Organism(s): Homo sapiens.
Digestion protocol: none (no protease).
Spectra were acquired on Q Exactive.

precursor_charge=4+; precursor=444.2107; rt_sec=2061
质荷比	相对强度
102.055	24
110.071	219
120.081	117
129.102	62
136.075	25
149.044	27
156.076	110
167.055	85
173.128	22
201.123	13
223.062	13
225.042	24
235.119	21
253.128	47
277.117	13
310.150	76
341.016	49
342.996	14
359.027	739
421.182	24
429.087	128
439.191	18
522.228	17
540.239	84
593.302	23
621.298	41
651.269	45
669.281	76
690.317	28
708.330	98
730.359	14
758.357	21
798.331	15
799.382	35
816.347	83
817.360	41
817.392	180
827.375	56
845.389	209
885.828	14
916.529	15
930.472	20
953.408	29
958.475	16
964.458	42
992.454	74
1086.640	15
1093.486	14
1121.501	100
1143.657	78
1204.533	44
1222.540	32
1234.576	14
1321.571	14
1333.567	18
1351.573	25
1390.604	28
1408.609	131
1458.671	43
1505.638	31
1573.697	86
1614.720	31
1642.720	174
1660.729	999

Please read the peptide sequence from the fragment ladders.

At charge 4+, a precursor m/z of 444.2107 gives a neutral mass of 1772.814 Da.

Here is the y series, read from the C-terminus and starting from water plus a proton (19.018):
y1 156.076: +137.058 = H
y2 253.128: +97.052 = P
y3 310.150: +57.022 = G
y4 439.191: +129.041 = E
y5 540.239: +101.048 = T
y6 669.281: +129.042 = E
y7 816.347: +147.066 = F
y8 953.408: +137.061 = H
y? 1458.671: +505.263 = an open gap
y? 1573.697: +115.026 = D
y? 1660.729: +87.032 = S
Spacing between the final y ion and MH+: 113.09 = L/I

In the b series, reading runs from the N-terminus and begins at a proton (1.007):
b2 201.123: +200.116 = tentatively L/I + S, or T + V, order unknown
b? 958.475: +757.352 = an open gap
b? 1234.576: +276.101 = tentatively E + F, order unknown

Reading, N- to C-terminus: LSD[gap 505.263]HFETEGPH (unresolved stretches are given as masses). Mass does not tell L from I, so L stands for either.

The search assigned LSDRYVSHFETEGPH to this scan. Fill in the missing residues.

RYVS weighs 505.265, for the gap of 505.263.
Peptide mass: 1772.812 Da (calculated).

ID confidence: 0.99
Ion assignments: 102.06 is immonium E; 110.07 is immonium H; 120.08 is immonium F; 136.08 is immonium Y; 156.08 is y1+; 173.13 is a2+; 201.12 is b2+; 235.12 is y2-H2O+; 253.13 is y2+; 277.12 is int(FE); 310.15 is y3+; 421.18 is y4-H2O+; 439.19 is y4+; 522.23 is y5-H2O+; 540.24 is y5+; 651.27 is y6-H2O+; 669.28 is y6+; 798.33 is y7-H2O+; 816.35 is y7+; 930.47 is a8+; 953.41 is y8+; 958.48 is b8+; 1121.50 is y10-H2O+; 1234.58 is b10+; 1458.67 is y12+; 1573.70 is y13+; 1642.72 is y14-H2O+; 1660.73 is y14+